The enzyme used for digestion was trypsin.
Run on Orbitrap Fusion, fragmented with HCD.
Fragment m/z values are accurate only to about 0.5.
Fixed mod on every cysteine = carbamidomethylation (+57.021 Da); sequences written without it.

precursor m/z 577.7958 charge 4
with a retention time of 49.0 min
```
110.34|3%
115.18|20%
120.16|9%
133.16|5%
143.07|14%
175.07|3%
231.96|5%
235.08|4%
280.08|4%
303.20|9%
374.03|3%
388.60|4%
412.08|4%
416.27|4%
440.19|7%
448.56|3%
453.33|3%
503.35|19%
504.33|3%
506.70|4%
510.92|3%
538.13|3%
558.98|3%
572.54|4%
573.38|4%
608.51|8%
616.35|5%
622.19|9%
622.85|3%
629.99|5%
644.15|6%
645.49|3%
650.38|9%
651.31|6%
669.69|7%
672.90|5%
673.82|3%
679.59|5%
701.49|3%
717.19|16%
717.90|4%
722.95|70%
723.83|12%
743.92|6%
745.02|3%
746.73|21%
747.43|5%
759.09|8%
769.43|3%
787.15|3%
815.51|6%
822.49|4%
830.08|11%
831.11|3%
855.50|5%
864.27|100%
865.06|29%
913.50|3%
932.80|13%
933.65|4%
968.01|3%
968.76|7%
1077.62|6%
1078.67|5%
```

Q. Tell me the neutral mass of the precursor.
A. Result 2307.154 Da; calc: (m/z − 1.00728) × 4.

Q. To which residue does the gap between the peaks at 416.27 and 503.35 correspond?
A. The step is 87.08; serine (S) has residue mass 87.03 and matches it.

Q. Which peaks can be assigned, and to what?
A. 175.07 is y1 +R, 416.27 is y3 +QL, 503.35 is y4 +S, 650.38 is y5 +F, 822.49 is y7 +GD, 787.15 is y14^2, 815.51 is y15^2 +G, 864.27 is y16^2 +P, 932.80 is y17^2 +H, 622.19 is y17^3, 968.01 is y18^2 +A, 722.95 is y20^3 +CA, 746.73 is y21^3 +A, 143.07 is b2 +AA, 303.20 is b3 +C, 374.03 is b4 +A, 743.92 is b15^2, 830.08 is b17^2 +GD, 747.43 is y6-18, 115.18 is a2, 120.16 is immonium F, 504.33 is y4 isotope

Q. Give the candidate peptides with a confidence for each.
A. {"AACAAHPGIRPALAEGDFSQLR": "near certain"}

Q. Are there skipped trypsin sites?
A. None.

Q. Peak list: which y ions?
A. y1, y3, y4, y5, y7, y14, y15, y16, y17, y18, y20 and y21.